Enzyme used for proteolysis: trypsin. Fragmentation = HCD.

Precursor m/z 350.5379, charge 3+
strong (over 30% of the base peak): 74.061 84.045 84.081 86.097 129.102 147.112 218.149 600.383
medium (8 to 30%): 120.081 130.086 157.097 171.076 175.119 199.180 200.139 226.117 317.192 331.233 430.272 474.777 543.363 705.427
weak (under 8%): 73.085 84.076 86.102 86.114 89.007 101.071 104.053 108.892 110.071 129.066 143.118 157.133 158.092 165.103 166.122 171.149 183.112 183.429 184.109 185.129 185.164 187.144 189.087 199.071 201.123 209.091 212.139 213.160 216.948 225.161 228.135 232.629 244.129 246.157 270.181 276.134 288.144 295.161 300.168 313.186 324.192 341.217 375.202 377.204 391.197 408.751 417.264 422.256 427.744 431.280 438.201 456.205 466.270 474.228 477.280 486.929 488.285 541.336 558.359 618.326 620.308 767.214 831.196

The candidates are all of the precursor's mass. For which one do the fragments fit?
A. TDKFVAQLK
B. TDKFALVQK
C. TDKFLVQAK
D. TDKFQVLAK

Candidate D. Matched b and y fragment ions: 6 for A, 6 for B, 7 for C and 10 for D.

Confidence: 99%
Interpreted peaks: immonium L/I = 86.097, y1-H2O = 129.102, y1^2 = 74.061, immonium K-NH3 = 84.081, immonium Q-NH3 = 84.045, y1 = 147.112, y2 = 218.149, immonium F = 120.081, y1-NH3 = 130.086, y3 = 331.233, y6 = 705.427, y8^2 = 474.777, y2-H2O = 200.139, internal FQ = 276.134, internal DK = 244.129, internal FQV = 375.202, y7^2 = 417.264, y5-NH3 = 541.336, a2 = 189.087, y5 = 558.359, internal LA-CO = 157.133, internal FQVL = 488.285, b4-H2O = 474.228, y7-NH3^2 = 408.751, internal VL-CO = 185.164, immonium Q = 101.071, internal QVL = 341.217, b2-H2O = 199.071, internal DKF = 391.197, b5 = 620.308, internal LA = 185.129, internal QV = 228.135, y2-NH3 = 201.123, internal VL = 213.160, y3^2 = 166.122